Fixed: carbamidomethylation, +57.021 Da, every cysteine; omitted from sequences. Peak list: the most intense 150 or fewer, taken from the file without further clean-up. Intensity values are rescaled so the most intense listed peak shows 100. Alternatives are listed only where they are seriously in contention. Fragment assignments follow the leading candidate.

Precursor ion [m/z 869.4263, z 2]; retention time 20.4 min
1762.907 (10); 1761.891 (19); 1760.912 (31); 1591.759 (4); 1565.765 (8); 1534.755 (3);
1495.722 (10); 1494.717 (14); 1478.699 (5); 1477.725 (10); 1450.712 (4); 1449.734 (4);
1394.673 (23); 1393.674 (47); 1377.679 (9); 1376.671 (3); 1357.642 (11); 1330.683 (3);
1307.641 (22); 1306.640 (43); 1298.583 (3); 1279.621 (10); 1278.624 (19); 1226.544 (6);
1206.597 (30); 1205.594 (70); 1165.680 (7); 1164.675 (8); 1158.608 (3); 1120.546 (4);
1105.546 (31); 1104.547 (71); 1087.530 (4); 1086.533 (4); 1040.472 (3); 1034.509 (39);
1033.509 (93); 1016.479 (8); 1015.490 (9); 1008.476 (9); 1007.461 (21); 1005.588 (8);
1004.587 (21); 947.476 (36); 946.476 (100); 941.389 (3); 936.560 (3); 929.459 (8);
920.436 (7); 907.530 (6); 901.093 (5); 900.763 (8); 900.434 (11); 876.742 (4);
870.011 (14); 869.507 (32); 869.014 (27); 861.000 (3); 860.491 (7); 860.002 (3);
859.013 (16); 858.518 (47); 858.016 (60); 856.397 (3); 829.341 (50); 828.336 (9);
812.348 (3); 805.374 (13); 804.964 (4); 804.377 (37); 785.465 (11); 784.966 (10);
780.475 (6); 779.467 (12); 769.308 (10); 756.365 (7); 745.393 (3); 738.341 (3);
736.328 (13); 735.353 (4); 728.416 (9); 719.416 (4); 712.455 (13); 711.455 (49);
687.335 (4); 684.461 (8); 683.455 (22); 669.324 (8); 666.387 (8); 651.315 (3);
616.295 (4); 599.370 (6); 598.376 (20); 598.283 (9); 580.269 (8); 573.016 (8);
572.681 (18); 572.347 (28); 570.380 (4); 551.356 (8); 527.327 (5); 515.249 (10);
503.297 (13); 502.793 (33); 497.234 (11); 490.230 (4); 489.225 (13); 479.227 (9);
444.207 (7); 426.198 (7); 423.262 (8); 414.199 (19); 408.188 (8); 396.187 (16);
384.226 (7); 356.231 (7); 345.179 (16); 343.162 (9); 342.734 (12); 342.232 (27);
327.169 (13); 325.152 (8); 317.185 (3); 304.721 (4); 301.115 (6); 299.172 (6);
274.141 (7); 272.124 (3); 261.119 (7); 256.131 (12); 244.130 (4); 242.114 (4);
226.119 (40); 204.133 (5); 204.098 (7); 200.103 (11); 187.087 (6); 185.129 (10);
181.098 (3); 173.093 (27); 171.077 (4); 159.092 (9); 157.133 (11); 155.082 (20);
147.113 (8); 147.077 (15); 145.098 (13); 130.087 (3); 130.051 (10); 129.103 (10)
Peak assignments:
130.051 y1-NH3
145.098 a2
147.077 y1
155.082 b2-H2O
173.093 b2
204.098 y2
226.119 b3-H2O
244.130 b3
256.131 int(ASP)
261.119 y3
274.141 int(TAT)
317.185 a4
327.169 b4-H2O
345.179 b4
408.188 y4
414.199 b5-H2O
515.249 b6-H2O
616.295 b7-H2O
687.335 b8-H2O
946.476 y9
947.476 y9 M+1
1015.490 y10-H2O
1016.479 y10-NH3
1033.509 y10
1034.509 y10 M+1
1086.533 y11-H2O
1087.530 y11-H2O M+1
1104.547 y11
1105.546 y11 M+1
1158.608 b12
1205.594 y12
1206.597 y12 M+1
1306.640 y13
1307.641 y13 M+1
1393.674 y14
1394.673 y14 M+1
1449.734 a15
1477.725 b15
1494.717 y15
1495.722 y15 M+1
1534.755 b16
1565.765 y16
Possible identities:
#1 ATATSTTASPLRDGFGGQ (0.99)
Elemental formula: C72H116N22O28; Explained intensity: 43%; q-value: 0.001; Protein match: Prolyl hydroxylase EGLN2 (EGLN2, Q96KS0); Location: 66-83; Precursor neutral mass: 1736.838 Da

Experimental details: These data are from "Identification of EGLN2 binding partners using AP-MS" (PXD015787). Derived from Homo sapiens. Sample conditions: material: cell lysate GST pull-down; extract: GST affinity purification, tryptic peptides. Protein digestion was performed with trypsin. Recorded with HCD fragmentation (instrument: Q Exactive).